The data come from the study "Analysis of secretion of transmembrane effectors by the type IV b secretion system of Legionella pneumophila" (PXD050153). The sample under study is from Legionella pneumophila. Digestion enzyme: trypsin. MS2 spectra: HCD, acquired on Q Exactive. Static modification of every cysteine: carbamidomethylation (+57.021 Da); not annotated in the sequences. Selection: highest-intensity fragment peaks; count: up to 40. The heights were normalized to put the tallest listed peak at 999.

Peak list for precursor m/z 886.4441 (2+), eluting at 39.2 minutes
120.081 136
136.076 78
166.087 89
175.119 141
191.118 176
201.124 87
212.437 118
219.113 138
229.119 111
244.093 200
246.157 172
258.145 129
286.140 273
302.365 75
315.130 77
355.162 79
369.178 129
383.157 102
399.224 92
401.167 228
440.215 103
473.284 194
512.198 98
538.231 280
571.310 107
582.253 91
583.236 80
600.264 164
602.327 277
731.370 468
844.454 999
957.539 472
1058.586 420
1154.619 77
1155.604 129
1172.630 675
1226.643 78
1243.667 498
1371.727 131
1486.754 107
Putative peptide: N(deam)GIDQANTILEENIAR
Assignment confidence: 0.95
Formula: C73H122N22O29 | Monoisotopic mass: 1770.8748 Da | Precursor mass error: -0.7 ppm | Intensity explained: 80% | Bonds covered: 12 of 15 | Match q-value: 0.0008 | Neutral mass: 1770.874 Da | Order not shown by the fragments: N1-I3, N13-I14
Peaks accounted for:
175.119 y1
201.124 ID-CO internal
229.119 ID internal
244.093 DQ internal
246.157 y2
258.145 a3
286.140 b3
315.130 DQA internal
383.157 b4-H2O
401.167 b4
473.284 y4
512.198 b5-NH3
582.253 b6-H2O
583.236 b6-NH3
600.264 b6
602.327 y5
731.370 y6
844.454 y7
957.539 y8
1058.586 y9
1154.619 y10-H2O
1155.604 y10-NH3
1172.630 y10
1226.643 y11-NH3
1243.667 y11
1371.727 y12
1486.754 y13